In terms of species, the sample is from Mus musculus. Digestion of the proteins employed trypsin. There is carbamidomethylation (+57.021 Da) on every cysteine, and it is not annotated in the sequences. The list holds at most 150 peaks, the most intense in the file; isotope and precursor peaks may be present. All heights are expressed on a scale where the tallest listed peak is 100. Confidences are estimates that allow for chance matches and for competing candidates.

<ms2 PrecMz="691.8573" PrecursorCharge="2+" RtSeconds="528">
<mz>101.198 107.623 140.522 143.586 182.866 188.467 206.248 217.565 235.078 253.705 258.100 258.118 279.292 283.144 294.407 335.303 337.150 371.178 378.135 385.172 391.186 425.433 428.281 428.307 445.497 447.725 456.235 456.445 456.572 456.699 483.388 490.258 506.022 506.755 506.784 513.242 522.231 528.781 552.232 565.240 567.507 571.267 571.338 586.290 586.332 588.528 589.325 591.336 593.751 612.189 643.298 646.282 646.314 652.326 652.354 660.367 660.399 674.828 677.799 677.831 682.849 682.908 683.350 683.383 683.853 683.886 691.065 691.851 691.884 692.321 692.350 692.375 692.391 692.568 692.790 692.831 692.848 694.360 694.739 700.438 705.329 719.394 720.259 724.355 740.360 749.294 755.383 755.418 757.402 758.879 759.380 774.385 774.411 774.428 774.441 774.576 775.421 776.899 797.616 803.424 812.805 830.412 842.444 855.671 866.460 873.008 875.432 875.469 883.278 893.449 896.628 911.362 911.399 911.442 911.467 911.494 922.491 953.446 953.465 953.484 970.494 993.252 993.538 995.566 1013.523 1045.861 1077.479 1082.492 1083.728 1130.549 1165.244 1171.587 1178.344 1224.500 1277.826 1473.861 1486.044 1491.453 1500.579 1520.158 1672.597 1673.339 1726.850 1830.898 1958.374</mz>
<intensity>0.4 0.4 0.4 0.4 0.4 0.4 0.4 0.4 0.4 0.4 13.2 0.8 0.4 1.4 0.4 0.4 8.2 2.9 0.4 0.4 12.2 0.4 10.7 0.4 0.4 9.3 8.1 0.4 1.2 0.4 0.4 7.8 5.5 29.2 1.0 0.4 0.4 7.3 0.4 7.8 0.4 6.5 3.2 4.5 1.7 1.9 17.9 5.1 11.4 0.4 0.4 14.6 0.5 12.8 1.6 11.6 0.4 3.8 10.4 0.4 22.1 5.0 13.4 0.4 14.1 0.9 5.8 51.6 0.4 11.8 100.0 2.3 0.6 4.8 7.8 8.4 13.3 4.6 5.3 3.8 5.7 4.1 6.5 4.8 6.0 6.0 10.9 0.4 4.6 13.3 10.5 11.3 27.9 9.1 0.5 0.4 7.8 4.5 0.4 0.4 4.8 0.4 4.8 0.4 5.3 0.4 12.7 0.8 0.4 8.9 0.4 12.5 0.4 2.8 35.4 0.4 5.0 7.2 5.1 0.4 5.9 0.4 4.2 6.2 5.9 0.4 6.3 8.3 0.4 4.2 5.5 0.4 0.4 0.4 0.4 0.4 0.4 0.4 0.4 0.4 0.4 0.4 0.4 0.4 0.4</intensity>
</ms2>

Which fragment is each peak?
391.186 y3, 490.258 y4, 589.325 y5, 660.367 y6, 774.411 y7, 911.467 y8, 456.235 y8²⁺, 506.755 y9²⁺, 893.449 b8, 447.725 y8-NH3²⁺, 705.329 b6-H2O, 875.432 b8-H2O, 682.849 p-H2O²⁺, 691.851 p²⁺, 683.350 p-H2O²⁺ isotope, 683.853 p-H2O²⁺ 2nd isotope

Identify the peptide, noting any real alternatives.
- EQLTHNAVVESR (0.95)

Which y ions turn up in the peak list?
y3, y4, y5, y6, y7, y8 and y9.